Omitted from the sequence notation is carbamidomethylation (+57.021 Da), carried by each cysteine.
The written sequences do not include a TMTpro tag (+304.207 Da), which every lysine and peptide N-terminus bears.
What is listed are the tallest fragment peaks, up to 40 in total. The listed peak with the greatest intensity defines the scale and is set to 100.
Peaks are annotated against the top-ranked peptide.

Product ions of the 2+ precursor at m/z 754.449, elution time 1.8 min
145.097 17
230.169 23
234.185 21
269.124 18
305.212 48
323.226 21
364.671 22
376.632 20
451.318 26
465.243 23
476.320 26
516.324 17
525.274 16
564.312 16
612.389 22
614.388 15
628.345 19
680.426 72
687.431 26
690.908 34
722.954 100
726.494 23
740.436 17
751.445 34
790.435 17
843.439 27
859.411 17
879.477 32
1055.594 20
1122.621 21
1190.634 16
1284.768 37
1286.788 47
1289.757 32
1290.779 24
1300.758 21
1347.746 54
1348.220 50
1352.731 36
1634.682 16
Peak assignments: 451.318 = y1+ +K; 612.389 = b3+ +GLH; 740.436 = b4+ +Q; 751.445 = y4-NH3+; 879.477 = y5-NH3+; 305.212 = intact tag
Matches:
1) GLHQM[+15.9949]GIK: 0.90
Molecular formula: C54[13C]14H116N14[15N]4O17S
Calculated monoisotopic mass: 1506.8838 Da
Matched intensity: 16%
Backbone bonds with an ion: 3 of 7
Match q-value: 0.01
From protein: Filamin-C (FLNC, Q14315)
Residues: 1832-1839
Organism: Homo sapiens
Stretches of unproven order: G1-H3, M5-I7

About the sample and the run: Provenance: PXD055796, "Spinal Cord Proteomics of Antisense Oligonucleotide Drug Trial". Organism(s): Homo sapiens. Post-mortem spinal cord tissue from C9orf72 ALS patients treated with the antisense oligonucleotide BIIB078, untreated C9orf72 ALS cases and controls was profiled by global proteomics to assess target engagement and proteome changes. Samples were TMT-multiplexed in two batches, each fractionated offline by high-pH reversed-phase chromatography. Experimental condition: run type: fraction series; material: spinal cord tissue; extract: high-pH reversed-phase peptide fraction; fraction: 06. Digestion protease: trypsin. Spectra from Orbitrap Astral, fragmentation method HCD.